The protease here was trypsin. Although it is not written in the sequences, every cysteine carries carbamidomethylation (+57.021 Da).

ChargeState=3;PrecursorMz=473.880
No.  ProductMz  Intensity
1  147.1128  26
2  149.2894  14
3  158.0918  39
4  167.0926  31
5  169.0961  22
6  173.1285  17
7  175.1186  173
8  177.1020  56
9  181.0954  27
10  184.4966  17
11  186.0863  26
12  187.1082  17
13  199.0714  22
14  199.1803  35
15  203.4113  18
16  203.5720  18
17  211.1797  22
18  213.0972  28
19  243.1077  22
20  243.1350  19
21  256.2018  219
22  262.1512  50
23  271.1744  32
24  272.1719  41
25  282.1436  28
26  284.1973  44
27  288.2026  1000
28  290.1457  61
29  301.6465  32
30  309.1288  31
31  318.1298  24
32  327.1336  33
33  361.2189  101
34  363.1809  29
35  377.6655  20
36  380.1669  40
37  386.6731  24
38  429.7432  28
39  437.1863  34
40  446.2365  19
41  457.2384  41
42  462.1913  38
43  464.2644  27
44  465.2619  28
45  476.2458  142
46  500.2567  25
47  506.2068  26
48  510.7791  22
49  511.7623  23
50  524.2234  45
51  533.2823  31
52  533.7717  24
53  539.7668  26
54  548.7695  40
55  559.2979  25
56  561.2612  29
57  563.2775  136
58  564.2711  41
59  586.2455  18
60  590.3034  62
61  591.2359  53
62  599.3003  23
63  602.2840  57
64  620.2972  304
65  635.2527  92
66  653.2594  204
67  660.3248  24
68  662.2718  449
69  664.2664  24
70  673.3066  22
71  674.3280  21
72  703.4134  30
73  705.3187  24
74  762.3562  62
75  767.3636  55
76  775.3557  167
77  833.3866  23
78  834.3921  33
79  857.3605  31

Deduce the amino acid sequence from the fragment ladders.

Neutral mass 1418.618 Da (precursor m/z 473.880, 3+).

y ladder (C-terminus first), start = water + proton (19.018):
y1 175.1186: +156.1008 = R
y2 262.1512: +87.0326 = S
y3 361.2189: +99.0677 = V
y4 476.2458: +115.0269 = D
y5 563.2775: +87.0317 = S
y6 620.2972: +57.0197 = G
y7 767.3636: +147.0664 = F
Last y -> MH+ (whole peptide): 652.26 = a gap that this step does not resolve

The b ions, taken from the N-terminus, build up from a proton (1.007):
b? 309.1288: +308.1215 = a gap that this step does not resolve
b? 380.1669: +71.0381 = A
b? 437.1863: +57.0194 = G
b? 524.2234: +87.0371 = S
b? 653.2594: +129.0360 = E
b? 857.3605: +204.1011 = perhaps F + G (order unknown)

Reading, N- to C-terminus: [308.1215 Da]AGSEFGSDVSR (unresolved stretches are given as masses).

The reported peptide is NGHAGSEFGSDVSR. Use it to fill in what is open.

The gap of 308.1215 is NGH, calculated 308.123.
The whole peptide comes to 1418.617 Da, against 1418.618 measured.

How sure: very strong
Marked peaks:
  158.0918 y1-NH3
  175.1186 y1
  262.1512 y2
  282.1436 y5++
  301.6465 y6-H2O++
  309.1288 b3
  318.1298 b7-H2O++
  327.1336 b7++
  361.2189 y3
  380.1669 b4
  437.1863 b5
  476.2458 y4
  506.2068 b6-H2O
  524.2234 b6
  563.2775 y5
  602.2840 y6-H2O
  620.2972 y6
  635.2527 b7-H2O
  653.2594 b7
  767.3636 y7
  857.3605 b9